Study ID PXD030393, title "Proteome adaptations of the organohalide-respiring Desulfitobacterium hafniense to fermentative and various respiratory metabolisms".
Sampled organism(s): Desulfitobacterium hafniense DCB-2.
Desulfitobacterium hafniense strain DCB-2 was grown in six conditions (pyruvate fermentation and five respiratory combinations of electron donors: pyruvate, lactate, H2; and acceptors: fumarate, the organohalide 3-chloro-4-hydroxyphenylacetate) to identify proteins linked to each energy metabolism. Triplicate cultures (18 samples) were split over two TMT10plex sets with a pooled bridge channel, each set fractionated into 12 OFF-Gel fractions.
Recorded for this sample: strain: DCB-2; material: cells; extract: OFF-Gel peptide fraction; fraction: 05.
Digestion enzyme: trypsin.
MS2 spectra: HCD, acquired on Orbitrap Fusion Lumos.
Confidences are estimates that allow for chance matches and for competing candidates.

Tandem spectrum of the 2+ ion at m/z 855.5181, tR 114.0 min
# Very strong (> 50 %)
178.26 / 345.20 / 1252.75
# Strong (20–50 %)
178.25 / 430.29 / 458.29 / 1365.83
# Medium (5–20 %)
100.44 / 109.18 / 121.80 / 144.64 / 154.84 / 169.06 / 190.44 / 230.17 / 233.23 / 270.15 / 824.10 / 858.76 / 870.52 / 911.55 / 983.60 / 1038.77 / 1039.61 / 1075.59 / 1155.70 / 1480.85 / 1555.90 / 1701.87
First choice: [+229.1629]-DIPATLAQIQALAR - 99%
Calculated monoisotopic mass: 1709.0039 Da
Precursor mass error: +10.4 ppm
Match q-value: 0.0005
Protein: 4-hydroxy-3-methylbut-2-en-1-yl diphosphate synthase (flavodoxin) (ispG, B8FR29)
Protein positions: 34-47
Organism: Desulfitobacterium hafniense
Neutral mass: 1709.022 Da
Interpreted peaks:
y8	870.52
y9	983.60
y11	1155.70
y12	1252.75
y13	1365.83
b1	345.20
b2	458.29
b7	911.55
b8	1039.61
a2	430.29
int. PAT	270.15
intact tag	230.17